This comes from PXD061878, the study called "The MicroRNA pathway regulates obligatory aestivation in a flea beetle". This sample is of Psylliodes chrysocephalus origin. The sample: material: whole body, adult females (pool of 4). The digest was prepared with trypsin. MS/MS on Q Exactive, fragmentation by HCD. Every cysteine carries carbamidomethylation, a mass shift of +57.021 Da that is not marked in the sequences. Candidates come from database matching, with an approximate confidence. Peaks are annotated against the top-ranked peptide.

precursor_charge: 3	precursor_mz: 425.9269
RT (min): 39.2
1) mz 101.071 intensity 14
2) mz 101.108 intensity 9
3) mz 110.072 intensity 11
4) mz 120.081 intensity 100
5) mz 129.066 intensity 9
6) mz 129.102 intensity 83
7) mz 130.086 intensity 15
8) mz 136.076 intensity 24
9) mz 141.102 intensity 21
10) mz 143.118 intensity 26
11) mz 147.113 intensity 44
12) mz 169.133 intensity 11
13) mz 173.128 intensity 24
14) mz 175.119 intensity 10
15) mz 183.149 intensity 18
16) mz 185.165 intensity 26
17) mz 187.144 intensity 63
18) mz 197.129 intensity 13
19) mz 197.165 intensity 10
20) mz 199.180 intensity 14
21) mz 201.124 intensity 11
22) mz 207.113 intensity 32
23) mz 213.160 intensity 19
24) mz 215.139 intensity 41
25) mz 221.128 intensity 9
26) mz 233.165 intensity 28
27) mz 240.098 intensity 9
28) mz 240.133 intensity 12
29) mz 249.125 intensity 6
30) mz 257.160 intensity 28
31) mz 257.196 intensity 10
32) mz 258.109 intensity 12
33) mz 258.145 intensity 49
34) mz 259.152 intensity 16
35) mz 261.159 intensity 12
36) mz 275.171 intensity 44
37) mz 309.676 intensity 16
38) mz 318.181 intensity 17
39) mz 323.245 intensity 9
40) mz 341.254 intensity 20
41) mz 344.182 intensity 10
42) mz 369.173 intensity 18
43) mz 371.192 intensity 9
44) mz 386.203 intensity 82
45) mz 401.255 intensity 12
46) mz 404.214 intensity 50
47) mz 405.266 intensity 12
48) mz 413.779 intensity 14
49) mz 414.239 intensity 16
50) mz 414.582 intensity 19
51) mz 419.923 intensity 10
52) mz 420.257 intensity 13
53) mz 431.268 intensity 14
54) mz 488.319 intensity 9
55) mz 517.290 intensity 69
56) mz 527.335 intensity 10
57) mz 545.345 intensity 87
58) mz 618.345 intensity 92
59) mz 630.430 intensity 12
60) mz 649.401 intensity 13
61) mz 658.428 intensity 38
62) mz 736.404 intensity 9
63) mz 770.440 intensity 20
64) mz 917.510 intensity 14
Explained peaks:
y1 +K 147.113
y2 +Q 275.171
y3 +E 404.214
y4++ +L 259.152
y5 +T 618.345
y5++ 309.676
b3 +KVL 341.254
b4 +F 488.319
b5 +G 545.345
b6 +L 658.428
y1-H2O 129.102
y1-NH3 130.086
y2-H2O 257.160
y2-NH3 258.145
y3-H2O 386.203
y7-H2O 770.440
y8-H2O 917.510
b3-H2O 323.245
b5-H2O 527.335
a1 101.108
a6 630.430
precursor-H2O+++ 419.923
int(VL-CO) 185.165
int(LT-CO) 187.144
int(LT-H2O) 197.129
int(VL) 213.160
int(LT) 215.139
int(LF-CO) 233.165
int(EQ-H2O) 240.098
int(EQ) 258.109
int(LF) 261.159
int(LFG) 318.181
int(TLE) 344.182
int(LEQ) 371.192
int(LFGL) 431.268
immonium Q 101.071
immonium F 120.081
precursor-H2O+++ M+1 420.257
Putative peptide: KVLFGLTLEQK - near certain
Mods: none; Precursor error: -0.7 ppm; Bonds covered: 8 of 10; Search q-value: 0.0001; Protein's organism: Psylliodes chrysocephalus; Precursor neutral mass: 1274.759 Da